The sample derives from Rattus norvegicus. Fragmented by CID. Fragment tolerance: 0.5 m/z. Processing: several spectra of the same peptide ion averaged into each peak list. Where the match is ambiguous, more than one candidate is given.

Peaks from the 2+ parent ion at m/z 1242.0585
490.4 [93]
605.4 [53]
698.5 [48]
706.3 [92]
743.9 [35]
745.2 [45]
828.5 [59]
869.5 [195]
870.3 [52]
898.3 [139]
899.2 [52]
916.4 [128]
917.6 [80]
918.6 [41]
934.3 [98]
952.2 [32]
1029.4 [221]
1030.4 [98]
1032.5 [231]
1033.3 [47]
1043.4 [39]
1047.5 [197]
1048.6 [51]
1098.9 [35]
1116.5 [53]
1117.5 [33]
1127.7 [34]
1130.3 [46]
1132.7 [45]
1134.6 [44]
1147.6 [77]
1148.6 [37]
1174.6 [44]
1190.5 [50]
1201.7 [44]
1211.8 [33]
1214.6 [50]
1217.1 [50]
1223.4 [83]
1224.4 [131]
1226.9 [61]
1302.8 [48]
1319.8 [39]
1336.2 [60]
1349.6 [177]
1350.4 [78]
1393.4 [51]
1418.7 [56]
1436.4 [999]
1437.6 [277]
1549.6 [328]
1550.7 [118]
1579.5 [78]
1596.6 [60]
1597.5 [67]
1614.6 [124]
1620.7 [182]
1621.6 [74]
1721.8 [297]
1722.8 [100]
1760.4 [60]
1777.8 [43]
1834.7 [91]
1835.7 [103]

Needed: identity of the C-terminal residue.
Residue: arginine (R).

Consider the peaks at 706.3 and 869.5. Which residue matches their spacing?
They sit 163.2 apart, and that matches tyrosine (Y) (residue mass 163.1).

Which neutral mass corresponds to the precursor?
2482.102 Da, i.e. (m/z − 1.00728) × 2.

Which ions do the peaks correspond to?
490.4 -> y4, 605.4 -> y5, 706.3 -> y6, 745.2 -> b6-NH3, 869.5 -> y7, 916.4 -> b8-H2O, 917.6 -> b8-H2O iso1, 934.3 -> b8, 1029.4 -> b9-H2O, 1032.5 -> y8, 1033.3 -> y8 iso1, 1047.5 -> b9, 1048.6 -> b9 iso1, 1116.5 -> b10-H2O, 1130.3 -> y9-NH3, 1134.6 -> b10, 1147.6 -> y9, 1148.6 -> y9 iso1, 1349.6 -> y11, 1350.4 -> y11 iso1, 1436.4 -> y12, 1437.6 -> y12 iso1, 1549.6 -> y13, 1550.7 -> y13 iso1, 1596.6 -> b14-H2O, 1614.6 -> b14, 1620.7 -> y14, 1621.6 -> y14 iso1, 1721.8 -> y15, 1722.8 -> y15 iso1, 1777.8 -> b15, 1834.7 -> y16, 1835.7 -> y16 iso1

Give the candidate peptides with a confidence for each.
1) EYNELLTAISDSDYYTDDISR (99%)

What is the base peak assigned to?
The signal at m/z 1436.4 is annotated y12: the last 12 residues (SDSDYYTDDISR), charge 1+.